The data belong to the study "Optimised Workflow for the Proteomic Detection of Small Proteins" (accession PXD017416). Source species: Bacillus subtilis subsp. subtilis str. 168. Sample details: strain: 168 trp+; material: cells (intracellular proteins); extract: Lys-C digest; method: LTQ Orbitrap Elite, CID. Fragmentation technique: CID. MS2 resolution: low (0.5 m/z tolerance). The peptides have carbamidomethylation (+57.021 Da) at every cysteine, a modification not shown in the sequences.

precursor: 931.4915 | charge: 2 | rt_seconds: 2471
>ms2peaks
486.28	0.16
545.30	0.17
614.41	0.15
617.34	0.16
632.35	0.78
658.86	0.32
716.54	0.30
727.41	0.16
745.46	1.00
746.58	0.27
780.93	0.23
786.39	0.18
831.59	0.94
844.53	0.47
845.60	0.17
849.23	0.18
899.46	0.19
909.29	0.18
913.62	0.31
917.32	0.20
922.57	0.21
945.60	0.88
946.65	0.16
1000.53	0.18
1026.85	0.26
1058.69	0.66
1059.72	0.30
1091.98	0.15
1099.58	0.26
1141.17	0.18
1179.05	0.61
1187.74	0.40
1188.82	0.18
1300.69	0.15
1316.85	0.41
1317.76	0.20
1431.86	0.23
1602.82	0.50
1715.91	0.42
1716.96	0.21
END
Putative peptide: SLTEDEELTVLSRELK
Certainty: 0.99
Error: +0.2 ppm; Explained intensity: 81%; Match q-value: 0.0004; Protein match: Uncharacterized protein YqeY (yqeY, P54464); Protein positions: 44-59; Precursor neutral mass: 1860.968 Da; Termini: one end was not made by the enzyme; Order not fixed by the main ion series: S1-L2, R13-E14
Fragment matches:
545.30 → y4
614.41 → y5-H2O
632.35 → y5
658.86 → y11(2+)
716.54 → y12(2+)
727.41 → y6-H2O
745.46 → y6
746.58 → y6+i
780.93 → y13(2+)
786.39 → b7-H2O
831.59 → y14(2+)
844.53 → y7
845.60 → y7+i
899.46 → b8-H2O
917.32 → b8
922.57 → precursor-H2O(2+)
945.60 → y8
946.65 → y8+i
1000.53 → b9-H2O
1058.69 → y9
1059.72 → y9+i
1099.58 → b10-H2O
1187.74 → y10
1188.82 → y10+i
1316.85 → y11
1431.86 → y12
1602.82 → b14
1715.91 → b15
1716.96 → b15+i